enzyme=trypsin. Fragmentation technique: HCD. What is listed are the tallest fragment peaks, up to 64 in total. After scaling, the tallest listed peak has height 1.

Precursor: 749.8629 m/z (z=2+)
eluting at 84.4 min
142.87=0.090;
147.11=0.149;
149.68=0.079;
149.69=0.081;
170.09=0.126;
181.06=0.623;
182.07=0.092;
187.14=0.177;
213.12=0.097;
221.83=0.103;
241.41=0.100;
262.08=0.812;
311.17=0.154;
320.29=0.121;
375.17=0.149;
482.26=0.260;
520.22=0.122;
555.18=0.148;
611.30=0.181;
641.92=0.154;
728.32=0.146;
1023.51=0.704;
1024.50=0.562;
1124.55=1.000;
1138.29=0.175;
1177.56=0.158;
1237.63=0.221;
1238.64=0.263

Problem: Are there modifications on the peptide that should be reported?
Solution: Yes: oxidation on M2.

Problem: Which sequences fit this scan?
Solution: NM(ox)LTGQNLESTFK
Certainty: 99%
Could also be: nothing close

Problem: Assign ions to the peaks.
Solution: y1 = 147.11, y4 = 482.26, y5 = 611.30, y9 = 1023.51, y10 = 1124.55, y11 = 1237.63, b2 = 262.08, b3 = 375.17, b3-CH4SO = 311.17, y11 13C = 1238.64

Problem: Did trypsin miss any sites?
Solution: Count: 0.

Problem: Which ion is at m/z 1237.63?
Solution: The peak at m/z 1237.63 is y11: the last 11 residues (LTGQNLESTFK), charge 1+.

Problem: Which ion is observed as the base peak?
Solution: mz=1124.55; ion=y10; description=the last 10 residues (TGQNLESTFK), charge 1+